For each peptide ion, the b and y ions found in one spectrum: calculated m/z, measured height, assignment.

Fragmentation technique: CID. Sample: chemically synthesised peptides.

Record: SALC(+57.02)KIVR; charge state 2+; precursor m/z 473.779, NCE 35
159.076 (I=6) b_2
175.119 (I=12) y_1
258.187 (I=1) y_4++
272.160 (I=10) b_3
274.187 (I=21) y_2
338.202 (I=29) y_5++
386.723 (I=2) b_7++
387.271 (I=32) y_3
394.744 (I=100) y_6++
430.263 (I=25) y_7++
432.191 (I=6) b_4
515.366 (I=48) y_4
560.286 (I=3) b_5
673.370 (I=9) b_6
675.397 (I=65) y_5
772.439 (I=11) b_7
788.481 (I=25) y_6

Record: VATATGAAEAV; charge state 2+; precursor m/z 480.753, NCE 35
171.113 (I=4) b_2
189.123 (I=33) y_2
272.160 (I=10) b_3
318.166 (I=31) y_3
343.198 (I=14) b_4
389.203 (I=58) y_4
444.245 (I=33) b_5
460.240 (I=11) y_5
501.267 (I=5) b_6
517.262 (I=46) y_6
572.304 (I=75) b_7
618.309 (I=33) y_7
643.341 (I=43) b_8
689.346 (I=14) y_8
772.384 (I=81) b_9
790.394 (I=5) y_9
843.421 (I=100) b_10
861.431 (I=2) y_10

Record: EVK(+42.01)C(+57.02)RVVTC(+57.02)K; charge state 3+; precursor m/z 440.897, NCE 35
147.113 (I=3) y_1
229.118 (I=1) b_2
254.133 (I=2) y_4++
303.668 (I=2) y_5++
307.143 (I=2) y_2
381.718 (I=79) y_6++
399.224 (I=48) b_3
407.716 (I=3) b_6++
408.191 (I=27) y_3
461.733 (I=100) y_7++
507.260 (I=35) y_4
507.774 (I=11) b_8++
546.786 (I=31) y_8++
587.789 (I=4) b_9++
596.320 (I=3) y_9++
606.328 (I=5) y_5

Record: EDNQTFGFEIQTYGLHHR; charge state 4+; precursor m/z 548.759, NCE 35
245.077 (I=1) b_2
261.473 (I=1) y_6+++
310.175 (I=4) y_5++
312.178 (I=2) y_2
337.842 (I=5) y_8+++
359.120 (I=11) b_3
375.537 (I=21) y_9+++
391.706 (I=10) y_6++
418.551 (I=7) y_10+++
442.230 (I=22) y_7++
449.237 (I=2) y_3
467.574 (I=8) y_11+++
487.178 (I=44) b_4
506.260 (I=47) y_8++
535.604 (I=47) y_13+++
562.802 (I=48) y_9++
569.286 (I=7) y_14+++
588.226 (I=18) b_5
611.973 (I=5) y_15+++
619.342 (I=4) y_5
627.323 (I=74) y_10++
649.987 (I=5) y_16+++
673.306 (I=3) b_17+++
700.857 (I=28) y_11++
729.368 (I=100) y_12++
735.294 (I=11) b_6
782.406 (I=2) y_6
792.316 (I=14) b_7
802.902 (I=15) y_13++
853.426 (I=1) y_14++
883.453 (I=1) y_7
939.384 (I=5) b_8
940.926 (I=2) b_16++
1068.427 (I=14) b_9

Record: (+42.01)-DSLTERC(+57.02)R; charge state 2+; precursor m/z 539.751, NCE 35
335.150 (I=2) y_2
452.695 (I=4) b_7++
461.232 (I=100) y_7++
491.251 (I=2) y_3

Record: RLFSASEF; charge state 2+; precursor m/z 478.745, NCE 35
166.086 (I=36) y_1
270.192 (I=2) b_2
295.129 (I=6) y_2
382.161 (I=11) y_3
396.206 (I=10) b_7++
417.261 (I=6) b_3
453.198 (I=2) y_4
504.293 (I=3) b_4
540.230 (I=4) y_5
575.330 (I=21) b_5
662.362 (I=17) b_6
687.298 (I=2) y_6
791.405 (I=100) b_7

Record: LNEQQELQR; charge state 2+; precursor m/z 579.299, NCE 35
175.119 (I=27) y_1
228.134 (I=31) b_2
273.156 (I=3) y_4++
303.178 (I=48) y_2
337.185 (I=6) y_5++
357.177 (I=23) b_3
401.214 (I=13) y_6++
416.262 (I=56) y_3
465.736 (I=23) y_7++
485.235 (I=27) b_4
522.757 (I=68) y_8++
545.304 (I=50) y_4
613.294 (I=26) b_5
673.363 (I=65) y_5
742.337 (I=37) b_6
801.421 (I=73) y_6
855.421 (I=23) b_7
930.464 (I=100) y_7
983.479 (I=24) b_8
1044.507 (I=8) y_8

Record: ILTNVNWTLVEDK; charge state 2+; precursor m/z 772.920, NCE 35
227.175 (I=4) b_2
262.140 (I=7) y_2
328.223 (I=6) b_3
391.182 (I=22) y_3
442.266 (I=3) b_4
490.251 (I=23) y_4
541.334 (I=20) b_5
603.335 (I=16) y_5
655.377 (I=7) b_6
659.836 (I=62) y_11++
704.383 (I=29) y_6
716.378 (I=14) y_12++
841.457 (I=9) b_7
890.462 (I=26) y_7
942.504 (I=4) b_8
1004.505 (I=100) y_8
1055.588 (I=9) b_9
1103.573 (I=23) y_9
1154.657 (I=19) b_10
1217.616 (I=23) y_10
1283.699 (I=7) b_11
1318.664 (I=54) y_11
1398.726 (I=1) b_12
1431.748 (I=1) y_12

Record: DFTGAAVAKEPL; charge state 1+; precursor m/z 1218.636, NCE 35
486.292 (I=2) y_4
557.329 (I=3) y_5
563.246 (I=3) b_6
662.314 (I=8) b_7
733.352 (I=10) b_8
861.446 (I=3) b_9
990.489 (I=100) b_10
1087.542 (I=2) b_11
1103.609 (I=5) y_11

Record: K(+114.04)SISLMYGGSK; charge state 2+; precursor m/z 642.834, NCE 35
234.145 (I=2) y_2
256.129 (I=2) y_5++
291.166 (I=5) y_3
322.192 (I=2) b_5++
330.177 (I=17) b_2
348.188 (I=26) y_4
378.191 (I=2) y_7++
387.713 (I=3) b_6++
443.261 (I=47) b_3
469.244 (I=3) b_7++
478.250 (I=3) y_9++
497.755 (I=6) b_8++
511.251 (I=45) y_5
521.766 (I=3) y_10++
526.266 (I=3) b_9++
530.293 (I=25) b_4
569.782 (I=4) b_10++
642.292 (I=3) y_6
755.376 (I=25) y_7
774.418 (I=26) b_6
842.408 (I=100) y_8
937.481 (I=17) b_7
955.492 (I=84) y_9
994.503 (I=5) b_8
1042.524 (I=20) y_10
1051.524 (I=4) b_9
1138.556 (I=8) b_10

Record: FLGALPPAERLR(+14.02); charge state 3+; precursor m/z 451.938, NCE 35
261.160 (I=10) b_2
389.218 (I=2) b_4
426.756 (I=12) y_7++
483.298 (I=9) y_8++
502.302 (I=2) b_5
518.817 (I=3) y_9++
547.327 (I=100) y_10++
603.870 (I=3) y_11++

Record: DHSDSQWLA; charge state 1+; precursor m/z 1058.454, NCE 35
455.152 (I=3) b_4
542.184 (I=2) b_5
604.309 (I=3) y_5
670.243 (I=14) b_6
806.368 (I=2) y_7
856.322 (I=49) b_7
943.427 (I=7) y_8
969.406 (I=100) b_8